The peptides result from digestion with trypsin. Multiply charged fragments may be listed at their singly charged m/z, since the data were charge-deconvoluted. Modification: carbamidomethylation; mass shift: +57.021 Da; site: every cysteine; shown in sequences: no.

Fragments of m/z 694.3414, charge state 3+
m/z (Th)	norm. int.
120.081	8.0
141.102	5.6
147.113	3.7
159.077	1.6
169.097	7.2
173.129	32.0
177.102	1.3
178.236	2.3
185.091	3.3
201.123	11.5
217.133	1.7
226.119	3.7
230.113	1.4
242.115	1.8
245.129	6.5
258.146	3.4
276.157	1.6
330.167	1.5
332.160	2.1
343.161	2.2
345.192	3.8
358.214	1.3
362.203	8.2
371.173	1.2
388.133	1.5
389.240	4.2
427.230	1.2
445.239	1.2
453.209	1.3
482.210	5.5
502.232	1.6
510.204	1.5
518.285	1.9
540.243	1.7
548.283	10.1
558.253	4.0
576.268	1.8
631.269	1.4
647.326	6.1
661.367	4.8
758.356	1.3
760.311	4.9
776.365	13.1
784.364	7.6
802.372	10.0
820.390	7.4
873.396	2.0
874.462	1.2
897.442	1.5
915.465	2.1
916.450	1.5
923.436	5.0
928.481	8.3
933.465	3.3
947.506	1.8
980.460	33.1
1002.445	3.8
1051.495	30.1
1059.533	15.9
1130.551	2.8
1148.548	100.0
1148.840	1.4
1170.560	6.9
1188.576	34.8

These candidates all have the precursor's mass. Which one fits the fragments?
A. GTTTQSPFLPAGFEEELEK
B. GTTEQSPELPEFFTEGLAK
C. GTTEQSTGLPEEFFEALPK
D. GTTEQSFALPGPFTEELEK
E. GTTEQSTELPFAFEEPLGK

It is A, GTTTQSPFLPAGFEEELEK.

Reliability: confident, 99%
Labelled peaks: imm(F) at 120.081, internal-PA-CO at 141.102, y1 at 147.113, b2 at 159.077, internal-PA at 169.097, internal-SP at 185.091, internal-PF-CO at 217.133, internal-PAG at 226.119, internal-TQ at 230.113, b3-H2O at 242.115, internal-PF at 245.129, y2-H2O at 258.146, y2 at 276.157, internal-SPF at 332.160, b4-H2O at 343.161, internal-PFL at 358.214, internal-EEE at 388.133, y3 at 389.240, internal-PAGFE at 502.232, y4 at 518.285, b6-H2O at 558.253, b6 at 576.268, internal-PAGFEE at 631.269, y5 at 647.326, y6-H2O at 758.356, y6 at 776.365, b8-H2O at 802.372, b8 at 820.390, b9-H2O at 915.465, b9-NH3 at 916.450, y7 at 923.436, b9 at 933.465, y8 at 980.460, y9 at 1051.495, y10 at 1148.548